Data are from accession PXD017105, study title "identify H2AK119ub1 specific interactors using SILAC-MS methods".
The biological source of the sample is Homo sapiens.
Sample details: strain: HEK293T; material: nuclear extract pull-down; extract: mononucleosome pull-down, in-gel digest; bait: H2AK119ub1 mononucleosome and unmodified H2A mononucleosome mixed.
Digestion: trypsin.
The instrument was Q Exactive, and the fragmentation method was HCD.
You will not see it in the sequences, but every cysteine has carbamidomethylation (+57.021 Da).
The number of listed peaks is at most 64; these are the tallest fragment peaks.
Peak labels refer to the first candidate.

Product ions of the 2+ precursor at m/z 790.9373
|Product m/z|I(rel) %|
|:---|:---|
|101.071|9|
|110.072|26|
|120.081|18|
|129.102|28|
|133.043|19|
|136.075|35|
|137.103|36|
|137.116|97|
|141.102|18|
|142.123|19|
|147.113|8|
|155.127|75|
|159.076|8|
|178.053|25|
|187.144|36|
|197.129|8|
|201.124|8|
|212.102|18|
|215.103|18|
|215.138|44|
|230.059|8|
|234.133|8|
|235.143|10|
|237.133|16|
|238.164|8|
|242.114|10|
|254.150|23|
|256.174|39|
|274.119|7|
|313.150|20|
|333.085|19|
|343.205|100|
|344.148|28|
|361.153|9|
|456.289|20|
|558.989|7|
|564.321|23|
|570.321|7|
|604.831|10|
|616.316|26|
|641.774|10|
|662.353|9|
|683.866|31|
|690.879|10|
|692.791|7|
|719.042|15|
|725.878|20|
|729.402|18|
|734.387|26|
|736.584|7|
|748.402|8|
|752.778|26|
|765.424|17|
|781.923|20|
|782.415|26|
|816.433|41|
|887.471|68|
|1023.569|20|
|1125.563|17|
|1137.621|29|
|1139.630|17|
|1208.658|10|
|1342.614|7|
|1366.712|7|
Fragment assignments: 343.205 (y3) | 137.116 (y1-H2O) | 155.127 (y1) | 887.471 (y8) | 215.138 (b2) | 816.433 (y7) | 256.174 (y2) | 187.144 (a2) | 683.866 (y13 2+) | 1137.621 (y10) | 616.316 (y5) | 782.415 (prec-NH3 2+) | 734.387 (y14 2+) | 254.150 (b3-H2O) | 456.289 (y4) | 1023.569 (y9) | 725.878 (y14-NH3 2+) | 781.923 (prec-H2O 2+) | 133.043 (immonium C(cam)) | 729.402 (y6) | 1125.563 (b11) | 765.424 (b8) | 604.831 (y11 2+) | 1208.658 (y11) | 361.153 (internal SLC) | 197.129 (b2-H2O) | 159.076 (internal TG) | 238.164 (y2-H2O) | 748.402 (b8-NH3) | 274.119 (internal LC) | 1366.712 (y13)
Call: LTGTANK[Label:13C(6)15N(2)]ASLCISTK[Label:13C(6)15N(2)], near certain, 99%
Monoisotopic mass: 1579.8574 Da; Intensity explained: 63%; Backbone bonds with an ion: 13 of 14; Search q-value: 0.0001; Protein: Poly [ADP-ribose] polymerase 1 (PARP1, P09874); Taxon: Homo sapiens; Precursor neutral mass: 1579.860 Da; Order not shown by the fragments: G3-T4